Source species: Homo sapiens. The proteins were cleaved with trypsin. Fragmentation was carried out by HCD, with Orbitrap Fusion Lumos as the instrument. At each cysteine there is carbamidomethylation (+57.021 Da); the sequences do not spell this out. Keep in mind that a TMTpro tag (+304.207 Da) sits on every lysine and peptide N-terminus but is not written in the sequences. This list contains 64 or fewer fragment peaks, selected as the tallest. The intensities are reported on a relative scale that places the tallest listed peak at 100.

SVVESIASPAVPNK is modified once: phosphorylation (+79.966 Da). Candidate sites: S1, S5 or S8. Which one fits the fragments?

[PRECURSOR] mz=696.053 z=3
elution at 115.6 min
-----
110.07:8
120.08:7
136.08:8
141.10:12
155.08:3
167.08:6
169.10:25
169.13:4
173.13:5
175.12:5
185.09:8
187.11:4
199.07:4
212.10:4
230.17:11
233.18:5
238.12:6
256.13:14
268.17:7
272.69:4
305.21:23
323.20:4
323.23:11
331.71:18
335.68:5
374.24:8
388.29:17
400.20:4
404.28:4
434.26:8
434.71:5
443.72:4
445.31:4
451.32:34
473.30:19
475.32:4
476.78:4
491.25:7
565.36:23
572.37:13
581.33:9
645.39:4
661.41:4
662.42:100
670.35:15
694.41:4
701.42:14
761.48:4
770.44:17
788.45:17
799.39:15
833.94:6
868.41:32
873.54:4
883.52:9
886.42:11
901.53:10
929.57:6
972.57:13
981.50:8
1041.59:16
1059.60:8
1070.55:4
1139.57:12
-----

The modification resides on S1; written in full, S[+79.9663]VVESIASPAVPNK. Placement on S1 fits b3 at 670.35 and b4 at 799.39; placement on S5 does not. The assignment to S1 agrees with b3 at 670.35, b4 at 799.39 and b5 at 886.42, while the assignment to S8 does not.

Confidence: 99%
Annotation:
y3 662.42
y1 451.32
b5-H2O 868.41
internal PA 169.10
cleaved tag 305.21
y2 565.36
b2-H3PO4 473.30
y3^2 331.71
b5-H3PO4 788.45
b4 799.39
b3 670.35
b4-H3PO4 701.42
internal ASP 256.13
b3-H3PO4 572.37
b7-H3PO4 972.57
internal PA-CO 141.10
b8-H2O 1139.57
b5 886.42
b6-H3PO4 901.53
internal SP 185.09
b8-H3PO4 1059.60
b6-H2O 981.50
internal PAV 268.17
internal ASP-H2O 238.12
y6 929.57
internal SP-H2O 167.08
y4 761.48
y3-NH3^2 323.20
b7 1070.55
y3-NH3 645.39
internal PN 212.10